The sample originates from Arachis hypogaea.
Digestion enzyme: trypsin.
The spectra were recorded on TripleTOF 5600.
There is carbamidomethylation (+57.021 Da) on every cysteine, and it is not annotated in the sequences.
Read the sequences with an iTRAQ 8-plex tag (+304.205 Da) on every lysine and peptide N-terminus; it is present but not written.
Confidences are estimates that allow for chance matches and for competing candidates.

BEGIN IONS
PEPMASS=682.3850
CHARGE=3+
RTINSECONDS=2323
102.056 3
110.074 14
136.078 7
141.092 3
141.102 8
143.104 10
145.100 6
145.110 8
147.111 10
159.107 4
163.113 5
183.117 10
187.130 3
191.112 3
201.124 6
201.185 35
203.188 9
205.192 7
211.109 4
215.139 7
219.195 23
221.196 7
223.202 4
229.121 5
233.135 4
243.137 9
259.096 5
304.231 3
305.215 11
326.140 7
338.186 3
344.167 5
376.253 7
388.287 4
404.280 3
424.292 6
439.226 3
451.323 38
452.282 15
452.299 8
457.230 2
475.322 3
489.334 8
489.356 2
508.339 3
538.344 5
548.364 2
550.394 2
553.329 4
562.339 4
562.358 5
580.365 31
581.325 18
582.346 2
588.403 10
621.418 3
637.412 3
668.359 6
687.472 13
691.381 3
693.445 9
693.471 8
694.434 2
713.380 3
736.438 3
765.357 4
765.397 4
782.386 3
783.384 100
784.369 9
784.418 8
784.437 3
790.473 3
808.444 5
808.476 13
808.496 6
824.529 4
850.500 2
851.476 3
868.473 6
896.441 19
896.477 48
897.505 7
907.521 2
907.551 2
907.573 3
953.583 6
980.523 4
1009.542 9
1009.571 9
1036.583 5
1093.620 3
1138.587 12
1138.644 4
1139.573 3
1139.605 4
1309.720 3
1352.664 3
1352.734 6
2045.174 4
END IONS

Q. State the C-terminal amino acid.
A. K (lysine).

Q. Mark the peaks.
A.
mz,ion
102.056,imm E
215.139,int(IE-CO)
243.137,int(IE)
305.215,whole tag
424.292,a(1)
451.323,y(1)
452.282,b(1)
457.230,int(IEVD)
553.329,a(2)
562.358,y(2)-H2O
580.365,y(2)
581.325,b(2)
668.359,b(3)
693.445,y(3)
783.384,b(4)
790.473,y(4)-H2O
808.476,y(4)
868.473,a(5)
896.477,b(5)
907.551,y(5)
1009.542,b(6)
1036.583,y(6)
1138.587,b(7)
1352.664,b(9)

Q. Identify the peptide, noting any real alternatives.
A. FESDIIEVDLEK
Conf.: 0.99
Alternatives: n/a
Likely also present: ALVVHELEDDLGK, charge 3, m/z 682.73; its peaks: b(2) 489.334, y(2) 508.339, b(3) 588.403, b(4) 687.472, b(5) 824.529, y(5) 851.476, y(6) 980.523